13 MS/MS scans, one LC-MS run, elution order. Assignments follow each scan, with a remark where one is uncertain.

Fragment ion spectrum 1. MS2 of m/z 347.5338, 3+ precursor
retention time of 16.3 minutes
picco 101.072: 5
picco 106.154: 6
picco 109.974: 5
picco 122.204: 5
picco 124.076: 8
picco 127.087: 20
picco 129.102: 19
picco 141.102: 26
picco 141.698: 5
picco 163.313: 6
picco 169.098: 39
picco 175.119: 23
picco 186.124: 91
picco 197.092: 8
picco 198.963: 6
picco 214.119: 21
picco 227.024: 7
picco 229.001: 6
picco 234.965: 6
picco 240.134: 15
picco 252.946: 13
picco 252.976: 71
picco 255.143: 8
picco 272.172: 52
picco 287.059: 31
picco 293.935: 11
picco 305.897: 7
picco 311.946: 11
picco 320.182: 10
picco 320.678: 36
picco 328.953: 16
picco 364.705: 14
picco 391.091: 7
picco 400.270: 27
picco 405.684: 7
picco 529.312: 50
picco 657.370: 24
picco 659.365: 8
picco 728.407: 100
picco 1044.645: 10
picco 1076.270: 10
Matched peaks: y1 +R at 175.12, y2 +P at 272.17, y3 +K at 400.27, y4 +E at 529.31, y5 +Q at 657.37, y6 +A at 728.41, y6(2+) at 364.71, b2 +VN at 214.12, y2-17 at 255.14, y5-18(2+) at 320.18, y5-17(2+) at 320.68, b2-17 at 197.09, a2 at 186.12, imm Q at 101.07
What it could be:
#1 VNVAQEKPR | 99%

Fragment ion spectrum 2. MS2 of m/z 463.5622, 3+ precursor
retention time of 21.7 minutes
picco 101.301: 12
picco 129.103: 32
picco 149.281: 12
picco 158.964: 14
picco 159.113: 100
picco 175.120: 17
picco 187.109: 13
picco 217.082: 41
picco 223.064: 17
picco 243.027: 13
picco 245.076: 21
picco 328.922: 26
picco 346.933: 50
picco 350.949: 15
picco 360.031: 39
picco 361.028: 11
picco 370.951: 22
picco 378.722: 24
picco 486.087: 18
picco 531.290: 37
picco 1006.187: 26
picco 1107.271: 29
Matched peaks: y1 +R at 175.12, y4 +NIE at 531.29, y6(2+) +PK at 378.72, b2 +SV at 187.11, a2 at 159.11
What it could be:
#1 SVDESDPKNIER | 90%

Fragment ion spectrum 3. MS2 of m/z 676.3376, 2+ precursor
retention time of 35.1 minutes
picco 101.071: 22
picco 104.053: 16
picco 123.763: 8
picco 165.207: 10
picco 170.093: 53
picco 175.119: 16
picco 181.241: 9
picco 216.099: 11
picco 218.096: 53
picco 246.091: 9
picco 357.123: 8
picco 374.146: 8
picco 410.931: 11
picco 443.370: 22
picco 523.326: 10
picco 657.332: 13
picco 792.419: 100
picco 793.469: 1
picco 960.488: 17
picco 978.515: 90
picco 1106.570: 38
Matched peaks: y1 +R at 175.12, y7 at 792.42, y9 +SV at 978.52, y10 +Q at 1106.57, b2 +NM at 246.09, b3 +Q at 374.15, b3-17 at 357.12, a2 at 218.10, internal QS at 216.10, imm Q at 101.07, imm M at 104.05
What it could be:
#1 NMQSVSQTLSTR | 90%

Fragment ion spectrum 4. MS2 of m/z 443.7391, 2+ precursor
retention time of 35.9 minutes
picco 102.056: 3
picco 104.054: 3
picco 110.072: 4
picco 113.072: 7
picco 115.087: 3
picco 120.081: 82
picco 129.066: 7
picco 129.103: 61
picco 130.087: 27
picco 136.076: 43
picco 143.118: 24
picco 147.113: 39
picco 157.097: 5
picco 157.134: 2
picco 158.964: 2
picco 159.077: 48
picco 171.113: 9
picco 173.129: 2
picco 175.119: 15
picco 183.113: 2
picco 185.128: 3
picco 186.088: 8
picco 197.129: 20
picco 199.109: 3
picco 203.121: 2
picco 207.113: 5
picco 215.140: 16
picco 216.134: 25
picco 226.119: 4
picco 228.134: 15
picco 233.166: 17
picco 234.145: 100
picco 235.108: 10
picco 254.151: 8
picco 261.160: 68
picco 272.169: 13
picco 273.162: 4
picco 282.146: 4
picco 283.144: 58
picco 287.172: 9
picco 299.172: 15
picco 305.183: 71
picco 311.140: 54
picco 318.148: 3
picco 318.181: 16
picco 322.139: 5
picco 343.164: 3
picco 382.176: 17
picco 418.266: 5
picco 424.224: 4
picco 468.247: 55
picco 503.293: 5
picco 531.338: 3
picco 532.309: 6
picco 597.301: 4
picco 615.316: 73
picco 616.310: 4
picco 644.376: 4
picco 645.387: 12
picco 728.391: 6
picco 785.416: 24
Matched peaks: y1 +K at 147.11, y2 +S at 234.15, y3 +A at 305.18, y4 +Y at 468.25, y5 +F at 615.32, y7 +GI at 785.42, b2 +TG at 159.08, y1-18 at 129.10, y1-17 at 130.09, y2-18 at 216.13, y3-18 at 287.17, y5-18 at 597.30, b3-18 at 254.15, internal GI-28 at 143.12, internal GI at 171.11, internal YA-28 at 207.11, internal IF-28 at 233.17, internal YA at 235.11, internal IF at 261.16, internal FY-28 at 283.14, internal FY at 311.14, internal GIF at 318.18, internal YAS at 322.14, internal FYA at 382.18, internal IFY at 424.22, imm F at 120.08, imm Y at 136.08
What it could be:
#1 TGIFYASK | 99%

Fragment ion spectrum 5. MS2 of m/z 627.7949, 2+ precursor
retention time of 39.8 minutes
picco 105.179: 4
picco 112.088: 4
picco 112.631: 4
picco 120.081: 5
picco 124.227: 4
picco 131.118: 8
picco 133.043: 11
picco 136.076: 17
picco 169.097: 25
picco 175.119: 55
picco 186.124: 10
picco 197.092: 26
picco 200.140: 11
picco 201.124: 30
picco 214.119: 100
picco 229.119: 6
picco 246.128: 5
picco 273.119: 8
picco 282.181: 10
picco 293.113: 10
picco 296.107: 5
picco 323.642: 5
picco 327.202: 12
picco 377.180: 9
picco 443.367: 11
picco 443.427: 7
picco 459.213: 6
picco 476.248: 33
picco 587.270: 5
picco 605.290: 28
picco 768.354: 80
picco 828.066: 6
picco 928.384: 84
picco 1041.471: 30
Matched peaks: y1 +R at 175.12, y3 +SD at 377.18, y4 +V at 476.25, y5 +E at 605.29, y6 +Y at 768.35, y7 +C[Carbamidomethyl] at 928.38, y8 +L at 1041.47, b2 +VN at 214.12, b3 +L at 327.20, y2-17 at 273.12, b2-17 at 197.09, a2 at 186.12, internal EV-28 at 201.12, internal EV at 229.12, internal YE at 293.11, imm R-17 at 112.09, imm C(cam) at 133.04, imm Y at 136.08
What it could be:
#1 VNLC[Carbamidomethyl]YEVSDR | 99%

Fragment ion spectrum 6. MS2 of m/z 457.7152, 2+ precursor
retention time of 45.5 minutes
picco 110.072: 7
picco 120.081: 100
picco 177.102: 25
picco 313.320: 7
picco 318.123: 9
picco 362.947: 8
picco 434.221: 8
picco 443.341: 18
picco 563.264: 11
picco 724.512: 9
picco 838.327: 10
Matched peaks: y3 +VC[Carbamidomethyl]R at 434.22, y4 +E at 563.26, y2-17 at 318.12, a2 at 177.10, imm F at 120.08
What it could be:
#1 GFFEVC[Carbamidomethyl]R | 90%

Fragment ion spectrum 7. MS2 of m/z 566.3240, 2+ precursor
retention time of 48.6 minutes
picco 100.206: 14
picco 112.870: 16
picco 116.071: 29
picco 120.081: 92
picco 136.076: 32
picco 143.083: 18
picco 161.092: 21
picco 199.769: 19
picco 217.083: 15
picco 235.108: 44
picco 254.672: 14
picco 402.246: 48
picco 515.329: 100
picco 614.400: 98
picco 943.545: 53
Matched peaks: y4 at 402.25, y5 +I at 515.33, y6 +V at 614.40, y9 +DTL at 943.55, a2 at 161.09, internal TD at 217.08
What it could be:
#1 STDTLVIGIGR | 90%

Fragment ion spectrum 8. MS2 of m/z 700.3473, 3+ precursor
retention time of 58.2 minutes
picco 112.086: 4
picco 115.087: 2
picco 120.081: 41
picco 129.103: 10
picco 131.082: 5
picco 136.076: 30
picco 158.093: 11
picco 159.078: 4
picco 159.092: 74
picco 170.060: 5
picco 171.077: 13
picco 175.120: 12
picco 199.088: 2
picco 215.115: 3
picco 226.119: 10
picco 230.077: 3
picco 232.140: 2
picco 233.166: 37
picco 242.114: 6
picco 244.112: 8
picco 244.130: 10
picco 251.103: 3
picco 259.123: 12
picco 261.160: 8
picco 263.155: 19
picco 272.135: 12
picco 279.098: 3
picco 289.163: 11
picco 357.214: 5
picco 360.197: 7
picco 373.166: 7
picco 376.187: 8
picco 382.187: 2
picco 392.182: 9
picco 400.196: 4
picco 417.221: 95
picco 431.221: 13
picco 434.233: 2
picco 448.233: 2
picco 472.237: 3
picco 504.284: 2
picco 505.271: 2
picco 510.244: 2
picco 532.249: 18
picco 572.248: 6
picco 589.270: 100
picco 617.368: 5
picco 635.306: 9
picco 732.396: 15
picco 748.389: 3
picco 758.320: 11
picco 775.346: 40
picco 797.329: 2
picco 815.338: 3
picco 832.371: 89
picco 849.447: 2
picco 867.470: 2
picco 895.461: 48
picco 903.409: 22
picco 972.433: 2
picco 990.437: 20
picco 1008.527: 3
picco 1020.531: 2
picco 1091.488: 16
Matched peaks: y1 +R at 175.12, y2 +G at 232.14, y3 +G at 289.16, y4 +A at 360.20, y5 +G at 417.22, y6 +D at 532.25, y7 +G at 589.27, y8 +W at 775.35, y9 +G at 832.37, y10 +A at 903.41, y11 +S at 990.44, y12 +T at 1091.49, b2 +FI at 261.16, b3 +D at 376.19, b4 +K at 504.28, b5 +I at 617.37, b6 +D at 732.40, b7 +Y at 895.46, b7(2+) at 448.23, y1-17 at 158.09, y2-17 at 215.12, y3-17 at 272.14, y5-17 at 400.20, y7-17 at 572.25, y8-17 at 758.32, y9-17 at 815.34, y11-18 at 972.43, b4-17(2+) at 244.13, a2 at 233.17, internal SA-28 at 131.08, internal SA at 159.08, internal GDG at 230.08, internal DY-28 at 251.10, internal DY at 279.10, internal IDK at 357.21, internal IDY at 392.18, internal DKID at 472.24, imm R-17 at 112.09, imm F at 120.08, imm Y at 136.08, imm W at 159.09
What it could be:
#1 FIDKIDYITSAGWGDGAGGR | 99%

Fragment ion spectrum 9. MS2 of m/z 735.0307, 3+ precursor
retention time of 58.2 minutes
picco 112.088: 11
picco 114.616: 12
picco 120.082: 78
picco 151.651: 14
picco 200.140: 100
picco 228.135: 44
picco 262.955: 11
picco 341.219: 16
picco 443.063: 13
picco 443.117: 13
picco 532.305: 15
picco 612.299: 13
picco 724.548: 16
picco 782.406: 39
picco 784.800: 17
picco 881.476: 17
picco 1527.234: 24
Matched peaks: y5 at 532.31, y7 +SY at 782.41, y8 +V at 881.48, b2 +NL at 228.14, b3 +I at 341.22, a2 at 200.14, imm F at 120.08
What it could be:
#1 NLIAATNDTTC[Carbamidomethyl]FVSYSGQLK | 90%

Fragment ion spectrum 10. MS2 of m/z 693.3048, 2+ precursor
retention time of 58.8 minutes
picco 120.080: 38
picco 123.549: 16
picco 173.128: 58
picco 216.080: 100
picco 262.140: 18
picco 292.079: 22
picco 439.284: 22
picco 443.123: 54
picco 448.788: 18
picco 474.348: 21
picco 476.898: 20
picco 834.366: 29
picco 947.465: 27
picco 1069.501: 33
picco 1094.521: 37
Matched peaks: y7 at 834.37, y8 +L at 947.47, y9 +F at 1094.52, b2 +C[Carbamidomethyl]M at 292.08, imm F at 120.08
What it could be:
#1 C[Carbamidomethyl]MFLGWTEGER | 90%

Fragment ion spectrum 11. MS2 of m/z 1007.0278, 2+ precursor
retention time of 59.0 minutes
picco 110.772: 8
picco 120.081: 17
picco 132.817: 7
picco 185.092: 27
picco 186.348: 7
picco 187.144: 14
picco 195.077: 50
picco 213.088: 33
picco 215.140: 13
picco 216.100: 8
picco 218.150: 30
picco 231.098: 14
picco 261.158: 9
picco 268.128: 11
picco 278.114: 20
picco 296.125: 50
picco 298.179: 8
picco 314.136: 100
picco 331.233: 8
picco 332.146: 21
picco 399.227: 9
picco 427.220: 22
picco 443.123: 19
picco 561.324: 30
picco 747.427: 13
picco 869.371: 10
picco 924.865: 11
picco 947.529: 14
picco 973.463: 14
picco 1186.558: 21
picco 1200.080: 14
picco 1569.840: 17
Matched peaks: y2 +AK at 218.15, y3 +I at 331.23, y5 +TE at 561.32, y7 +SV at 747.43, b2 +ET at 231.10, b3 +T at 332.15, b2-18 at 213.09, b3-18 at 314.14, b4-18 at 427.22, internal TI-28 at 187.14, internal TI at 215.14, internal TN at 216.10, internal IF at 261.16, imm F at 120.08
What it could be:
#1 ETTIFATNTSSLSVTEIAK | 90%

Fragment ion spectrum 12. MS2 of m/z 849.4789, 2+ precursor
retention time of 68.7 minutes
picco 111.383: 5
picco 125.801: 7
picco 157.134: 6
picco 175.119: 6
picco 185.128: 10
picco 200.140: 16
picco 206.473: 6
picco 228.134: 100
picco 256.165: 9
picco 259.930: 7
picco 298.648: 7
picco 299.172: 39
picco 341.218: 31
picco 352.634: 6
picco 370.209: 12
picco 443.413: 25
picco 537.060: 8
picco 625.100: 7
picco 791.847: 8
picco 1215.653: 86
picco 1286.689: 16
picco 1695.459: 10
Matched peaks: y1 +R at 175.12, y11 at 1215.65, y12 +A at 1286.69, b2 +IN at 228.13, b3 +L at 341.22, a2 at 200.14, internal LA-28 at 157.13, internal LA at 185.13, internal LAA at 256.17, internal NLA at 299.17, internal NLAA at 370.21
What it could be:
#1 INLAAPASVITETLER | 90%

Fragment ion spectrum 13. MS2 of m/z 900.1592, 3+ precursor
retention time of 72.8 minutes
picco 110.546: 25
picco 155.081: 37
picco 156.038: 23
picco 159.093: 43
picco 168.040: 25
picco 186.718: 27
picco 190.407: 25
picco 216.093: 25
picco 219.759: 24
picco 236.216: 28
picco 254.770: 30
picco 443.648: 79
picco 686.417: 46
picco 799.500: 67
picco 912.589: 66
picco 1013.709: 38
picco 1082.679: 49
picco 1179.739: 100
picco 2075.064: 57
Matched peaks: y6 at 686.42, y7 +L at 799.50, y8 +I at 912.59, y10 +GI at 1082.68, y11 +P at 1179.74, internal PG at 155.08, imm W at 159.09
What it could be:
#1 NKLPDPNNPDWVEPGIILTIPSLR | 60%

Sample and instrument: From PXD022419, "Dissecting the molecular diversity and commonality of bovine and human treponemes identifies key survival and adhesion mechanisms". For digestion, trypsin was used. Spectrometer: Q Exactive.